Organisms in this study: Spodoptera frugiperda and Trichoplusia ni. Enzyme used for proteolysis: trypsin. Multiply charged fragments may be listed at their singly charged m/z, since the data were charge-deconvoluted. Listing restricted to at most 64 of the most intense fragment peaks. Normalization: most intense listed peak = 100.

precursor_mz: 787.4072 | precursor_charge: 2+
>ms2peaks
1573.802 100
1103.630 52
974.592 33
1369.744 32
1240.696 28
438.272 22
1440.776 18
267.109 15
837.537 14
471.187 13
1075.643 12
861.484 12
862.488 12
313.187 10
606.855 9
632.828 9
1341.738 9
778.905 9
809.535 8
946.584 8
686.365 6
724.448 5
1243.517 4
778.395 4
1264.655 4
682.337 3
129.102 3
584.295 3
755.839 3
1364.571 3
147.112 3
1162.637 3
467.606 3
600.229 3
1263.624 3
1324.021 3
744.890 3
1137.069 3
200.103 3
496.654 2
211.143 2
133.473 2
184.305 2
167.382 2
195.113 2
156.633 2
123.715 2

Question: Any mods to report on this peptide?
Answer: No reportable modification.

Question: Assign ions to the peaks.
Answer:
471.187 → y4
600.229 → y5 +E
724.448 → b7
837.537 → b8 +L
974.592 → b9 +H
1103.630 → b10 +E
1240.696 → b11 +H
1369.744 → b12 +E
1440.776 → b13 +A
809.535 → a8
1075.643 → a10
1341.738 → a12
778.395 → precursor-H2O²⁺
778.905 → precursor-NH3²⁺
200.103 → int AQ
267.109 → int HE
313.187 → int LAQ

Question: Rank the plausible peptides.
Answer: RAALLAQLHEHEAD (99%)

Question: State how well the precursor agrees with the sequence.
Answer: Using the theoretical m/z of 787.4077, one obtains an error of -0.6 ppm.

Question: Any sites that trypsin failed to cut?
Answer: Uncut after R1; total 1.

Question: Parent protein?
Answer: Pre-mRNA-processing factor 40 homolog A (LOC118281591, A0A9R0DK36, Spodoptera frugiperda), residues 816 to 829; the same sequence is also encoded elsewhere (other genes: 2).

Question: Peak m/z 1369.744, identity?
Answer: The m/z 1369.744 peak is b12, meaning the first 12 residues (RAALLAQLHEHE), charge 1+.